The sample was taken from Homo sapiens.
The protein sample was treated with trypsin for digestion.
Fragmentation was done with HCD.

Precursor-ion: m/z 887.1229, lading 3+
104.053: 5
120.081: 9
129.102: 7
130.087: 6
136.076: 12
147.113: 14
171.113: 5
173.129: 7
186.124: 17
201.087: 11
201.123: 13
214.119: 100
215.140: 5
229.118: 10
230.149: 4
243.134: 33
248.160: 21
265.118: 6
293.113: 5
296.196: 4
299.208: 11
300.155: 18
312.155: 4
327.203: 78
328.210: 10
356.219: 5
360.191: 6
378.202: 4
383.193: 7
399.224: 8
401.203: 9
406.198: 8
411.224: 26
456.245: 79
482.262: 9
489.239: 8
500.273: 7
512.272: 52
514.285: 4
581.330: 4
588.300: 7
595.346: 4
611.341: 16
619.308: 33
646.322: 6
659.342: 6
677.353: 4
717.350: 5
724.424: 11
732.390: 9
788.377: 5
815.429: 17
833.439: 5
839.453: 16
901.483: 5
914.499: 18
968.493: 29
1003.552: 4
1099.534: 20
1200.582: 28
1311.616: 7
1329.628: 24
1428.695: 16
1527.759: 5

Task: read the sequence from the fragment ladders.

Converting the precursor at m/z 887.1229 (3+) to neutral mass gives 2658.347 Da.

y series, C-terminal end first, starting from the mass of water plus a proton (19.018):
y1 147.113: +128.095 = K
y2 248.160: +101.047 = T
y3 411.224: +163.064 = Y
y4 512.272: +101.048 = T
y5 611.341: +99.069 = V
y6 724.424: +113.083 = L/I
y7 839.453: +115.029 = D
y8 968.493: +129.040 = E
y9 1099.534: +131.041 = M
y10 1200.582: +101.048 = T
y11 1329.628: +129.046 = E
y12 1428.695: +99.067 = V
y13 1527.759: +99.064 = V
The whole peptide (MH+) lies 1131.60 above the last y ion, matching a gap (residues unknown)

b series, read from the N-terminus, starting from a proton (1.007):
b2 214.119: +213.112 = a gap that may be G + R, or N + V (this step gives no order)
b3 327.203: +113.084 = L/I
b4 456.245: +129.042 = E
b5 619.308: +163.063 = Y
b6 732.390: +113.082 = L/I
b7 833.439: +101.049 = T
b9 1003.552: +170.113 = a gap that may be A + V, or G + L/I (this step gives no order)

Joining the ladders at b 1003.552 and y 1527.759: 129.05 = E

That gives <213.112>LEYLT<170.113>EVVETMEDLVTYTK; these steps do not settle the rest. I and L are not distinguished.

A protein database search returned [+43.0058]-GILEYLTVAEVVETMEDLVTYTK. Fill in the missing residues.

213.112: [+43.0058]-GI, 213.111 by calculation
170.113: VA, 170.106 by calculation
Whole peptide: calculated 2658.335 Da, measured 2658.347.

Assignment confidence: 0.99
Labelled peaks:
immonium M: 104.053
y1-H2O: 129.102
y1-NH3: 130.087
immonium Y: 136.076
y1: 147.113
int(VA): 171.113
int(TV-CO): 173.129
a2: 186.124
int(AE): 201.087
int(TV): 201.123
b2: 214.119
int(LT): 215.140
int(EV): 229.118
y2-H2O: 230.149
int(LE): 243.134
y2: 248.160
int(TY): 265.118
int(EY): 293.113
a3: 299.208
int(VAE): 300.155
b3: 327.203
int(ILE): 356.219
int(YLT-H2O): 360.191
int(YLT): 378.202
int(VAEV): 399.224
int(TVAE): 401.203
int(LEY): 406.198
y3: 411.224
b4: 456.245
y4: 512.272
y5: 611.341
b5: 619.308
y6: 724.424
b6: 732.390
b7-H2O: 815.429
b7: 833.439
y7: 839.453
b8-H2O: 914.499
y8: 968.493
b9: 1003.552
y9: 1099.534
y10: 1200.582
y11-H2O: 1311.616
y11: 1329.628
y12: 1428.695
y13: 1527.759